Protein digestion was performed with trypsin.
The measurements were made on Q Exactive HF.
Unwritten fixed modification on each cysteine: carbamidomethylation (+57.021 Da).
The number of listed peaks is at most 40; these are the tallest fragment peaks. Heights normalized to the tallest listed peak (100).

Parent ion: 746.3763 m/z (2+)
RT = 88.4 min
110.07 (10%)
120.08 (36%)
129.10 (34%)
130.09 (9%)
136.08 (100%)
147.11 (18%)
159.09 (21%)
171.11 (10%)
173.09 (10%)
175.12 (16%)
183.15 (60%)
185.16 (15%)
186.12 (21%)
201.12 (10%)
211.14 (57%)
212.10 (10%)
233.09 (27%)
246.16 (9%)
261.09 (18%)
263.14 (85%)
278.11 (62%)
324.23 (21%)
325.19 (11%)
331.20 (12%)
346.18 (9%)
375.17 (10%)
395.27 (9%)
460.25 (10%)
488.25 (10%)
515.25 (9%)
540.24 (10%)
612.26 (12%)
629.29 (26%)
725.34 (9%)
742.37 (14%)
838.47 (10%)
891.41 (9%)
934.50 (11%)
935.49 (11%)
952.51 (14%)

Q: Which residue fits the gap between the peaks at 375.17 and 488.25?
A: The gap equals 113.08 and corresponds to leucine or isoleucine (L/I), which has a residue mass of 113.08.

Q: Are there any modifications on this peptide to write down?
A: No, none to report.

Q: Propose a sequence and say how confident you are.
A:
1) YNPLLAEEGKNPF 0.99

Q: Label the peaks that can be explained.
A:
136.08 → imm. Y
263.14 → y(2)
278.11 → b(2)
120.08 → imm. F
324.23 → int. PLL
261.09 → b(2)-NH3
325.19 → int. NPL
488.25 → b(4)
460.25 → a(4)
375.17 → b(3)
891.41 → y(8)
346.18 → y(6)++
395.27 → int. PLLA

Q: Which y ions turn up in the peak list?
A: y2, y6 and y8.